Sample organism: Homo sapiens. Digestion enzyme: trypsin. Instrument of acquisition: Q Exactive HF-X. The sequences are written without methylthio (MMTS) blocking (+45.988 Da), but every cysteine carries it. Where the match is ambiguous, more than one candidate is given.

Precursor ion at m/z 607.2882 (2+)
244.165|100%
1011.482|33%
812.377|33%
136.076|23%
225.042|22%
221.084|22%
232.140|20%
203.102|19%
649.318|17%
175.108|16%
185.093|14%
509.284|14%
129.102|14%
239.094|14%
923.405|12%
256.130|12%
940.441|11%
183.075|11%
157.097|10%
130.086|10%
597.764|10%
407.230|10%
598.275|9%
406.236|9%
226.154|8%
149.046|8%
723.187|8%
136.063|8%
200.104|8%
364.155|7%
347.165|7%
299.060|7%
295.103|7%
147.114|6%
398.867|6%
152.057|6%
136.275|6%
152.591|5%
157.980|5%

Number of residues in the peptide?
11 residues.

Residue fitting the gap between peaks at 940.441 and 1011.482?
The gap amounts to 71.041; the matching residue is alanine (A) at residue mass 71.037.

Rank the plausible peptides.
TTAQYDQASTK
Confidence: firm
Other contenders: none close

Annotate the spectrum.
y9 1011.482 | y7 812.377 | immonium Y 136.076 | b2 203.102 | y6 649.318 | a2 175.108 | b2-18 185.093 | y1-18 129.102 | y8-17 923.405 | b3-18 256.130 | y8 940.441 | y1-17 130.086 | p-18^2+ 598.275 | y4 406.236 | y1 147.114

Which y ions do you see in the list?
y1, y4, y6, y7, y8 and y9.

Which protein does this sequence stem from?
Centromere protein F (CENPF, P49454), residues 346 to 356.

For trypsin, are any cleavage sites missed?
No, none.